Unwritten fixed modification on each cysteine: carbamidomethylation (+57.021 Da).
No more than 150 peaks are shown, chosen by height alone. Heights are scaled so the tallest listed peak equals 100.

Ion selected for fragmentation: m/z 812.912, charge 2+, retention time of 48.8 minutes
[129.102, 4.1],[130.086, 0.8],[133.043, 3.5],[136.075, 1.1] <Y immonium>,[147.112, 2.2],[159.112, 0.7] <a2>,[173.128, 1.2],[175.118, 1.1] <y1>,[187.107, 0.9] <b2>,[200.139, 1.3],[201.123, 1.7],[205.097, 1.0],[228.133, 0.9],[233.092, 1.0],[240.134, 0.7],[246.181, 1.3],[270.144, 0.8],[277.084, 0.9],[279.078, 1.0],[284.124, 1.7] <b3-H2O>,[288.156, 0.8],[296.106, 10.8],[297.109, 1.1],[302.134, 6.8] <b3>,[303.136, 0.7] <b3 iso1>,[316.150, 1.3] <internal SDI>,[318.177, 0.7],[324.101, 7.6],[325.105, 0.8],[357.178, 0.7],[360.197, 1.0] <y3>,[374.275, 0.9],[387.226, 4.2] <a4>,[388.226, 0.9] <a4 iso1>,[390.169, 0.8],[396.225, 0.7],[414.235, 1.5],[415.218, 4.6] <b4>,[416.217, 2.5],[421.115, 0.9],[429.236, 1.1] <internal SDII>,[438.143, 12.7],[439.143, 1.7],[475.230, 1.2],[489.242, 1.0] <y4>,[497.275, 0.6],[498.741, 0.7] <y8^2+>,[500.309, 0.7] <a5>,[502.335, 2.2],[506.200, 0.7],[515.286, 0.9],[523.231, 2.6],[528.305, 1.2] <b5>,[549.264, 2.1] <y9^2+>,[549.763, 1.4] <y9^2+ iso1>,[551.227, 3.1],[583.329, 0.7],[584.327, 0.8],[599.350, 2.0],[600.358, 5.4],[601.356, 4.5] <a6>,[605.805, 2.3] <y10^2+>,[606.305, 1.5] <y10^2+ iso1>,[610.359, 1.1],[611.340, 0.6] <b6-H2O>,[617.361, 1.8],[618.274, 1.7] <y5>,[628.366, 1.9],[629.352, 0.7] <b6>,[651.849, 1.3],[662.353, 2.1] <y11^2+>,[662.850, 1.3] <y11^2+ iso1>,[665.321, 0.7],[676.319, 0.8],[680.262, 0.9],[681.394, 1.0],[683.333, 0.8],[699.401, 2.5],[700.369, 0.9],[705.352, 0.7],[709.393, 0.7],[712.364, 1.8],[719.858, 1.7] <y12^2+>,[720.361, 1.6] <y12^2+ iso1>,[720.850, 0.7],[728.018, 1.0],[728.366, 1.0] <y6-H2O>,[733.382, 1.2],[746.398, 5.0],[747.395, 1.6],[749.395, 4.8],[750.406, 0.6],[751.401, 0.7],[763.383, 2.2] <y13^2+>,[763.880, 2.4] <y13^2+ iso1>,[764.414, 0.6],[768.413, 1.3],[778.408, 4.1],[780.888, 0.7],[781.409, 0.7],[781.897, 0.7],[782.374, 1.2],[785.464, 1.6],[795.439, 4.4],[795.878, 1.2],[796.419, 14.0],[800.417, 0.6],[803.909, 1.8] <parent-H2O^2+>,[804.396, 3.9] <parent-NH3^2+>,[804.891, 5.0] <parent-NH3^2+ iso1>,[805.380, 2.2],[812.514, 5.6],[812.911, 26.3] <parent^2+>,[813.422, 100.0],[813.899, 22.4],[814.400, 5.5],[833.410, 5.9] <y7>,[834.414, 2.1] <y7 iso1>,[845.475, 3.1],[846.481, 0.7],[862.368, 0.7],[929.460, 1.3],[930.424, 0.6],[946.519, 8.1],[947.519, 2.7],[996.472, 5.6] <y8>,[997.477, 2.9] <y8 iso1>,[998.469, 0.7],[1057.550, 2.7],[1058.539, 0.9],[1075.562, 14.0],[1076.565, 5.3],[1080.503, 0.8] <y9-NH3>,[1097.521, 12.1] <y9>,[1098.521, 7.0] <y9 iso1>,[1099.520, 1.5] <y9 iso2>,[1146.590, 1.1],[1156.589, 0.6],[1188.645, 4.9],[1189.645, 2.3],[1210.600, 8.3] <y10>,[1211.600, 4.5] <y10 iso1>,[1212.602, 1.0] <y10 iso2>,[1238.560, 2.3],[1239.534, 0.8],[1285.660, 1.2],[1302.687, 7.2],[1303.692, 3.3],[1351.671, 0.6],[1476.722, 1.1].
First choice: VSDIITYSKEEANR
Certainty: 0.99
Mods: none | Theoretical neutral mass: 1623.8104 Da | Backbone bonds with an ion: 11 of 13 | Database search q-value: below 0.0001 | Order not shown by the fragments: S8-K9, A12-N13
Probably co-isolated: CYNIETVEDQKVK (2+), giving y1 = 147.112, y2 = 246.181, b2 = 324.101, y3 = 374.275, b3 = 438.143, y4 = 502.335, b4 = 551.227, y5 = 617.361, y6 = 746.398, y7 = 845.475, y8 = 946.519, y9 = 1075.562, y10 = 1188.645, y11 = 1302.687

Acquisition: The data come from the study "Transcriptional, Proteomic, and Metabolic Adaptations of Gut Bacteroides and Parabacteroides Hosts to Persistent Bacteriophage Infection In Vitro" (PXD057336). Cleaved with trypsin. Acquired on Orbitrap Exploris 480 with HCD.